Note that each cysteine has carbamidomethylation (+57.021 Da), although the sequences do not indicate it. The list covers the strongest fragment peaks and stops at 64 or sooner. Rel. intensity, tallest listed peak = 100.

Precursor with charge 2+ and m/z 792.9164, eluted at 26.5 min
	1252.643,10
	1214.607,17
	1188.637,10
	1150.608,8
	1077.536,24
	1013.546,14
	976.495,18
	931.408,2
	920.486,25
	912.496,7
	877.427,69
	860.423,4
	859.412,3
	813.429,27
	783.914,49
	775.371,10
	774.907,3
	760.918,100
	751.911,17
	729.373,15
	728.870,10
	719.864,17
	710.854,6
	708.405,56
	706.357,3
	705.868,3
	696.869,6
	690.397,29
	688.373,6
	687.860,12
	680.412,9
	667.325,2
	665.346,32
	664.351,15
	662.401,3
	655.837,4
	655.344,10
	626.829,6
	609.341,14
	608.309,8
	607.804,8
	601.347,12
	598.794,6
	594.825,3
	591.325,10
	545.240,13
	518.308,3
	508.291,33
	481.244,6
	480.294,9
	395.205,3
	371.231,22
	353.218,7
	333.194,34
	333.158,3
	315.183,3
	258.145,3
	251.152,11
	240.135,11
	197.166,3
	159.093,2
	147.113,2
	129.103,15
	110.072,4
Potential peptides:
1) KEIHTVPDM(ox)GKWK (confidence 0.99)
PTMs: oxidation on M9 | Chemical formula: C71H113N19O20S | Calculated monoisotopic mass: 1583.8130 Da | Share of listed intensity explained: 92% | Protein: Serine/threonine-protein phosphatase 2A activator (PTPA, Q15257) | Organism: Homo sapiens
Marked peaks: 147.11 -> y1 +K, 333.19 -> y2 +W, 518.31 -> y4 +GK, 665.35 -> y5 +M(ox), 877.43 -> y7 +PD, 976.50 -> y8 +V, 1077.54 -> y9 +T, 1214.61 -> y10 +H, 607.80 -> y10^2, 664.35 -> y11^2 +I, 728.87 -> y12^2 +E, 258.15 -> b2 +KE, 371.23 -> b3 +I, 508.29 -> b4 +H, 609.34 -> b5 +T, 708.41 -> b6 +V, 920.49 -> b8 +PD, 1252.64 -> b11 +M(ox)GK, 626.83 -> b11^2, 719.86 -> b12^2 +W, 129.10 -> y1-18, 315.18 -> y2-18, 601.35 -> y5-64, 813.43 -> y7-64, 859.41 -> y7-18, 912.50 -> y8-64, 1013.55 -> y9-64, 1150.61 -> y10-64, 598.79 -> y10-18^2, 655.34 -> y11-18^2, 655.84 -> y11-17^2, 696.87 -> y12-64^2, 240.14 -> b2-18, 353.22 -> b3-18, 591.33 -> b5-18, 690.40 -> b6-18, 1188.64 -> b11-64, 710.85 -> b12-18^2, 480.29 -> a4, 680.41 -> a6, 760.92 -> prec-64^2, 783.91 -> prec-18^2, 251.15 -> int. IH, 333.16 -> int. M(ox)GK, 481.24 -> int. EIHT, 545.24 -> int. PDM(ox)GK, 110.07 -> imm. H, 159.09 -> imm. W, 608.31 -> y10^2 iso1, 729.37 -> y12^2 iso1

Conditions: Sample from Homo sapiens. The protease here was trypsin. MS/MS fragmentation: HCD.